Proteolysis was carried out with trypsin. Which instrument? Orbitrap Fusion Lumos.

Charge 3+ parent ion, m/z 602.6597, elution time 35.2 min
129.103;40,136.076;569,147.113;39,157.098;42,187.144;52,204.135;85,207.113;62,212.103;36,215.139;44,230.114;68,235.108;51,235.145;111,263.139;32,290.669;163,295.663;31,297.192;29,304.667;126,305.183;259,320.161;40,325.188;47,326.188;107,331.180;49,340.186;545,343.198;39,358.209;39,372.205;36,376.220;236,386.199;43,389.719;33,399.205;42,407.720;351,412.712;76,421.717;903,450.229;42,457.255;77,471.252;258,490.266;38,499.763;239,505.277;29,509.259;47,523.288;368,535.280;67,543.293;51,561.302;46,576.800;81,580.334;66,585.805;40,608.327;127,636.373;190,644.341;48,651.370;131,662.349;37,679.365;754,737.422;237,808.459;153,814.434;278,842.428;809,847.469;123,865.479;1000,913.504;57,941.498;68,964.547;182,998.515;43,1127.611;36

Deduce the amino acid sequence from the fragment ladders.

Given a precursor m/z of 602.6597 and a charge of 3+, the neutral mass equals 1804.957 Da.

Take water plus a proton (19.018) as the start and read the y series from the C-terminus:
y1 147.113: +128.095 = K
y2 204.135: +57.022 = G
y3 305.183: +101.048 = T
y4 376.220: +71.037 = A
y5 523.288: +147.068 = F
y6 636.373: +113.085 = L/I
y7 737.422: +101.049 = T
y8 808.459: +71.037 = A
y9 865.479: +57.020 = G
y10 964.547: +99.068 = V
y11 1127.611: +163.064 = Y
The gap from the last y ion to the whole peptide (MH+) is 678.35, which corresponds to a gap, not read here

Take a proton (1.007) as the start and read the b series from the N-terminus:
b 509.259: +508.252 = a gap, not read here
b 608.327: +99.068 = V
b 679.365: +71.038 = A
b 842.428: +163.063 = Y
b 941.498: +99.070 = V
b 998.515: +57.017 = G

Combined: <gap 508.252>VAYVGATLFATGK. These steps give only the mass of each gap. Leu and Ile weigh the same, so both are written L.

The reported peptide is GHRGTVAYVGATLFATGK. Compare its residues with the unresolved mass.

The gap of 508.252 is GHRGT, calculated 508.251.
Whole peptide: calculated 1804.958 Da, measured 1804.957.

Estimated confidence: 0.99
Assignments:
147.113  y1
204.135  y2
305.183  y3
376.220  y4
523.288  y5
636.373  y6
737.422  y7
808.459  y8
865.479  y9
964.547  y10
1127.611  y11
509.259  b5
608.327  b6
304.667  b6^2+
679.365  b7
340.186  b7^2+
842.428  b8
421.717  b8^2+
941.498  b9
471.252  b9^2+
998.515  b10
499.763  b10^2+
535.280  b11^2+
585.805  b12^2+
129.103  y1-H2O
358.209  y4-H2O
505.277  y5-H2O
847.469  y9-H2O
295.663  b6-H2O^2+
331.180  b7-H2O^2+
412.712  b8-H2O^2+
576.800  b12-H2O^2+
580.334  a6
651.370  a7
814.434  a8
913.504  a9
157.098  internal VG
187.144  internal TL-CO
207.113  internal AY-CO
212.103  internal GAT-H2O
215.139  internal TL
230.114  internal GAT
235.108  internal AY
235.145  internal YV-CO
263.139  internal YV
320.161  internal YVG
343.198  internal GATL
136.076  Imm-Y